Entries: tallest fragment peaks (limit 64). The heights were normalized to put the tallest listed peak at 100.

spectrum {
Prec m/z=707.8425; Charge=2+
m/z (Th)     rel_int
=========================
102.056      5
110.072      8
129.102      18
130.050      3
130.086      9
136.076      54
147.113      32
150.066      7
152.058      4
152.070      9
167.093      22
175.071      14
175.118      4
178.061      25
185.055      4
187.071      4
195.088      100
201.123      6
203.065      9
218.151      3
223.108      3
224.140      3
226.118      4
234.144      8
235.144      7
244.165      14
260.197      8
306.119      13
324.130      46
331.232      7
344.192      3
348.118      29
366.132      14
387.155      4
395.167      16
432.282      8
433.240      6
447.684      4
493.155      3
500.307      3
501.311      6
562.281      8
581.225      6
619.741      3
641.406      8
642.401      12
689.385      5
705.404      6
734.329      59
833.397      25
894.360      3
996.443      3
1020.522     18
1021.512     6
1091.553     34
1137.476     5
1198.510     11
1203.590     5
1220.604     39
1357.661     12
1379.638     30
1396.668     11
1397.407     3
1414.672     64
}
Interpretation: GHEAGEETTATAIK
Probability: 99%
Alternatives: nothing close
Monoisotopic mass: 1413.6736 Da; Precursor mass error: -2.2 ppm; Share of listed intensity explained: 52%; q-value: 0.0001; Source protein: Sodium-coupled neutral amino acid transporter 3a (slc38a3a, A5PLD2)
Interpreted peaks:
195.088	b2
1414.672	parent
324.130	b3
1220.604	y12
1091.553	y11
147.113	y1
167.093	a2
1020.522	y10
129.102	y1-H2O
395.167	b4
306.119	b3-H2O
1357.661	y13
130.086	y1-NH3
260.197	y2
432.282	y4
110.072	imm. H
331.232	y3
581.225	b6
705.404	y7
102.056	imm. E
1137.476	b12-H2O
447.684	b9-H2O^2+
187.071	internal GE
894.360	b9-H2O

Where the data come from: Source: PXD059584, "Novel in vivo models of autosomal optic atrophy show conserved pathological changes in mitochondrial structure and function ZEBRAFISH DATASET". This one is from Danio rerio. Digestion protease: trypsin. The instrument in this experiment was Q Exactive. Fragment peaks have been charge-reduced to 1+ wherever their charge could be determined.